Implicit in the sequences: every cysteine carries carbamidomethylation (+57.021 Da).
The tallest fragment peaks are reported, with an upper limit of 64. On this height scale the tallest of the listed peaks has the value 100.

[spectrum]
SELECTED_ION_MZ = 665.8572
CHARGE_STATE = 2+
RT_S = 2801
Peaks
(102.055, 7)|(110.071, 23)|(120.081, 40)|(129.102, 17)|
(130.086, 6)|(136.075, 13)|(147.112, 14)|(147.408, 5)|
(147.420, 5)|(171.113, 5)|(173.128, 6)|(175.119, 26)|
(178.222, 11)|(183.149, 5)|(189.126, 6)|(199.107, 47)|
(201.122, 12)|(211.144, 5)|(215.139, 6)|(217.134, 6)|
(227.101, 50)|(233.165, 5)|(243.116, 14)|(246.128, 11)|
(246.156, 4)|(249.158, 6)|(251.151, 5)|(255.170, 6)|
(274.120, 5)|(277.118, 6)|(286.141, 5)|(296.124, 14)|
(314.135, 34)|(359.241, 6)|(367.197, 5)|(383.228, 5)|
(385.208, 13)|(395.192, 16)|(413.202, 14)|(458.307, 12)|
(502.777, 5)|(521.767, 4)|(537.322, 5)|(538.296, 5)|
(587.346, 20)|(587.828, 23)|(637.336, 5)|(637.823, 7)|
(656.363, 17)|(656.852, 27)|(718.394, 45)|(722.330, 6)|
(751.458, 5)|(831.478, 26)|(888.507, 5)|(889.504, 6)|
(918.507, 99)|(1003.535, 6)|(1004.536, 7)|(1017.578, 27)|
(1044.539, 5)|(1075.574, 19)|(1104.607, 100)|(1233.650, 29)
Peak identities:
1104.607 → y10
918.507 → y8
227.101 → b2
199.107 → a2
718.394 → y6
314.135 → b3
1233.650 → y11
1017.578 → y9
656.852 → p-H2O++
175.119 → y1
831.478 → y7
587.346 → y5
395.192 → b4-H2O
413.202 → b4
296.124 → b3-H2O
385.208 → a4
458.307 → y4
201.122 → internal-SL
102.055 → Imm-E
173.128 → internal-SL-CO
359.241 → y3
286.141 → a3
246.156 → y2
Rank 1: PESVSLMEVLAR
Estimated probability: 99%
Not ruled out: none
PTMs: none | Precursor mass error: +2.7 ppm | Bonds covered: 11 of 11 | Peptide ends: one end was not made by the enzyme

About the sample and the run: Conditions of this sample: run type: standard; material: synthetic tryptic peptide pool. Instrument: Orbitrap Fusion ETD (fragmentation by HCD). Source: synthetic peptides.